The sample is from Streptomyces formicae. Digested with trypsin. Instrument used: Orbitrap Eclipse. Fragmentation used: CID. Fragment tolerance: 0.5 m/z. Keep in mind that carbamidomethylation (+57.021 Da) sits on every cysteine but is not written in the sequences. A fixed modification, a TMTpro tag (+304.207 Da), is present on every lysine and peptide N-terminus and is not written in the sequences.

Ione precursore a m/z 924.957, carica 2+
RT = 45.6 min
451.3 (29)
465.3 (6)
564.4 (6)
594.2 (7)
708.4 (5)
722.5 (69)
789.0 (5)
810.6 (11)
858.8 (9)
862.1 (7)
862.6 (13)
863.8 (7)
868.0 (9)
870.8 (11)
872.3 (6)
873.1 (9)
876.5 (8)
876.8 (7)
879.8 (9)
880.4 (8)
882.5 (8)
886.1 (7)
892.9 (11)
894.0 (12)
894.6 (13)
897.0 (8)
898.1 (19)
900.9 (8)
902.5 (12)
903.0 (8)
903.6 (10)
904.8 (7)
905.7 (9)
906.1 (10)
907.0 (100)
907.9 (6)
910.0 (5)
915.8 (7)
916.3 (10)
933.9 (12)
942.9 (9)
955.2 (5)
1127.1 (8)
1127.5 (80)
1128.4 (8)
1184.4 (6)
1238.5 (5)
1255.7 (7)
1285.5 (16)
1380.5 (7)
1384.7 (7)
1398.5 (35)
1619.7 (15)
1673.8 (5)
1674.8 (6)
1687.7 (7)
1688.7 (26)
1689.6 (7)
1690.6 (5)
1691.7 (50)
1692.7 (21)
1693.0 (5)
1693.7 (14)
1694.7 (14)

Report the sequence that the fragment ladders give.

The 2+ precursor ion, m/z 924.957, has neutral mass 1847.899 Da.

For the y series, read from the C-terminus and start from water plus a proton (19.018):
y1 451.3: +432.3 = K(+304.21)
y2 564.4: +113.1 = L/I
y4 722.5: +158.1 = a gap that may be A + S, or G + T (this step gives no order)
y6 894.6: +172.1 = a gap that may be A + T, or D + G (this step gives no order)
y(n) 1255.7: +361.1 = a gap that this step does not resolve
y(n) 1384.7: +129.0 = E
How far from the last y ion to MH+? 464.2 = C(+57.02) with the terminal +304.21

The b series is read from the N-terminus and starts from a proton (1.007):
b1 465.3: +464.3 = C(+57.02) with the terminal +304.21
b2 594.2: +128.9 = E
b3 708.4: +114.2 = N
b(n) 1127.5: +419.1 = a gap that this step does not resolve
b(n) 1184.4: +56.9 = G
b(n) 1285.5: +101.1 = T
b(n) 1398.5: +113.0 = L/I
Difference between MH+ less water and the last b ion: 432.4 = K(+304.21)

From b 708.4, y 894.6 and the neutral mass: 246.9 = a gap that may be C(+57.02) + S (this step gives no order)

Combined: CEN<246.9><172.1>GTLK. These steps give only the mass of each gap. Read L as L or I.

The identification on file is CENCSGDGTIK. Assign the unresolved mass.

246.9 Da is C[+57.0215]S, whose residues add up to 247.063.
172.1 Da is GD, whose residues add up to 172.048.
Calculated mass 1847.900 Da; observed 1847.899 Da.

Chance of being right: 99%
Matched peaks: 451.3 y1 | 465.3 b1 | 564.4 y2 | 594.2 b2 | 708.4 b3 | 722.5 y4 | 876.5 y6-H2O | 894.6 y6 | 916.3 prec-H2O++ | 1127.5 b7 | 1128.4 b7 M+1 | 1184.4 b8 | 1255.7 y9 | 1285.5 b9 | 1380.5 b10-H2O | 1384.7 y10 | 1398.5 b10